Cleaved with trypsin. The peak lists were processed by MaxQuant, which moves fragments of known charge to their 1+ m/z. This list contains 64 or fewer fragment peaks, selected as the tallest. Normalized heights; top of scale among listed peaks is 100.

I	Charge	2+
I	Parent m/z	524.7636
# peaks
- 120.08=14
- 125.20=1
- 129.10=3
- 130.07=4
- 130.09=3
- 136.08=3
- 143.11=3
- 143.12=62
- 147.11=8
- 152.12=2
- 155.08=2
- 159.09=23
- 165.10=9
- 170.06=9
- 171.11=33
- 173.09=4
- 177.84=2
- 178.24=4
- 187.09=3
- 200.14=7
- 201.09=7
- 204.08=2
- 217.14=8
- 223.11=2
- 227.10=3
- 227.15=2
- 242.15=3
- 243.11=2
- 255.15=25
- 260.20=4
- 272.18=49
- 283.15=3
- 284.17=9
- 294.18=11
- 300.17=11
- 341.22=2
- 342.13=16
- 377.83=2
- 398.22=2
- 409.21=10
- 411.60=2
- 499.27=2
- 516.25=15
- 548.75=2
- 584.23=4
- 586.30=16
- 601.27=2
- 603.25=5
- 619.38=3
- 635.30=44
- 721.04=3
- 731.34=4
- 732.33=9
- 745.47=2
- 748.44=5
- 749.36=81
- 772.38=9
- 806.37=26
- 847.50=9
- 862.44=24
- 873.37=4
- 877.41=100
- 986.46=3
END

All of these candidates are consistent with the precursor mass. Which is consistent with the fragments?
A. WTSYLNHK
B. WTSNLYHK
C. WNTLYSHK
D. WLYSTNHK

D
b and y ions matched in the spectrum: 4 for A, 3 for B, 3 for C and 8 for D.

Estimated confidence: very high
Peak assignments: y1 +K (147.11), y2 +H (284.17), y3 +N (398.22), y4 +T (499.27), y5 +S (586.30), y6 +Y (749.36), y7 +L (862.44), b2 +WL (300.17), y1-H2O (129.10), y1-NH3 (130.09), y6-H2O (731.34), y6-NH3 (732.33), a2 (272.18), precursor-NH3^2 (516.25), immonium Y (136.08), immonium W (159.09)